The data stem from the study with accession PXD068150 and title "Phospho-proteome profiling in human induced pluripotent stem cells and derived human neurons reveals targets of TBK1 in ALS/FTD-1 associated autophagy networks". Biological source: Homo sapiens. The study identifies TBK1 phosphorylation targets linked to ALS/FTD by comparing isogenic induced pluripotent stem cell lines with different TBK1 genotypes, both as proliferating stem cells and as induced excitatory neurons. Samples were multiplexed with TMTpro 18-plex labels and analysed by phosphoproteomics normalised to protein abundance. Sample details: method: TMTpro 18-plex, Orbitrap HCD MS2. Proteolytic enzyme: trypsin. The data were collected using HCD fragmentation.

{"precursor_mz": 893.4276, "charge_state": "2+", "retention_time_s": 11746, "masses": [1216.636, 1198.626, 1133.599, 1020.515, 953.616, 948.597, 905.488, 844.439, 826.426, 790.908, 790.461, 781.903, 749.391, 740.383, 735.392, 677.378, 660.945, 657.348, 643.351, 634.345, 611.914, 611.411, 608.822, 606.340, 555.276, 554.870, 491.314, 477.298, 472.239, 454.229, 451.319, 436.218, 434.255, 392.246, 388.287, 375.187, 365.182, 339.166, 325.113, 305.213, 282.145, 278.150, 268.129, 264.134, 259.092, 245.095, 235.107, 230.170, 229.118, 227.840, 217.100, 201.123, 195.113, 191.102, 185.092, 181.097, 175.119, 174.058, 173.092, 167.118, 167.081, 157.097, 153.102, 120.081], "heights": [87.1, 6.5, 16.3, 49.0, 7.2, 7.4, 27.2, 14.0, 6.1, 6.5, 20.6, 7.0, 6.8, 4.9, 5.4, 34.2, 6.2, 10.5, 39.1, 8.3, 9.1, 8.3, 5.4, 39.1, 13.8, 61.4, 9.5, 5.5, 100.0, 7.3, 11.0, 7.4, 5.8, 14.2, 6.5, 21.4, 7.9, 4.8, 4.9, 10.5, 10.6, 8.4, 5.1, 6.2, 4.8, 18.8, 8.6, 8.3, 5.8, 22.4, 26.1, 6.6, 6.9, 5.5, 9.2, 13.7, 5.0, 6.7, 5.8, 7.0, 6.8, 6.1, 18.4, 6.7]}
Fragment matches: {"157.097": "int. PS-CO", "167.081": "int. PS-H2O", "167.118": "int. PP-CO", "173.092": "y2-H2O+", "185.092": "int. PS", "191.102": "y2+", "195.113": "int. PP", "201.123": "int. LD-CO", "229.118": "int. LD", "264.134": "int. PPS-H2O", "282.145": "int. PPS", "305.213": "whole tag", "375.187": "y4+", "392.246": "b1+", "454.229": "y5-H2O+", "472.239": "y5+", "491.314": "b2+", "555.276": "y6-H3PO4+", "606.340": "b3+", "677.378": "b4+", "790.461": "b5+", "844.439": "precursor-H3PO4++", "905.488": "b6+", "1020.515": "b7+", "1133.599": "b8+", "1216.636": "b9-H3PO4+"}
Interpretation: [+304.2071]-SVDALDDLT[+79.9663]PPSTA
Conf.: 99%
Modifications: a TMTpro tag on the N-terminus and phosphorylation on T9
Monoisotopic mass: 1784.8406 Da
Mass error: +0.0 ppm
Explained intensity: 57%
Backbone bonds with an ion: 11 of 13
Taxon: Homo sapiens
Termini: one end was not made by the enzyme